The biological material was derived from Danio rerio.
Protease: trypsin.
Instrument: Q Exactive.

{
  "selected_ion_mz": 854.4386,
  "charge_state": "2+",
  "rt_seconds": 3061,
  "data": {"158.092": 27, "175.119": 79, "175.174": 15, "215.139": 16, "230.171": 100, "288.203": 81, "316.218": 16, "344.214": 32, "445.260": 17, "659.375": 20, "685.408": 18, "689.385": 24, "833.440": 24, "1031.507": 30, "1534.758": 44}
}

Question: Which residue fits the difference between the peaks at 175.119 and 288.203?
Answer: The gap equals 113.084 and corresponds to leucine or isoleucine (L/I), which has a residue mass of 113.084.

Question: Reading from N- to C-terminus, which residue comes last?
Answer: Arginine (R)

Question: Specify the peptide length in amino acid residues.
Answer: The peptide has 12 residues.

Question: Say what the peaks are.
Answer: 175.119 y1 +R, 288.203 y2 +L, 659.375 y5 +IEE, 344.214 b1 +[TMT6plex]-N, 445.260 b2 +T, 833.440 b5 +LM[Oxidation]Q, 158.092 y1-NH3, 1031.507 b7-H2O, 316.218 a1, 215.139 int. TL, 230.171 cleaved tag

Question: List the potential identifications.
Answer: [TMT6plex]-NTLM[Oxidation]QSEIEELR, almost certain, 99%

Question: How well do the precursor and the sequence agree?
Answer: m/z (calc) = 854.4429; error = -5.0 ppm.

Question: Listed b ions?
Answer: b1, b2 and b5.

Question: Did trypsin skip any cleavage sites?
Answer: Missed cleavages: none.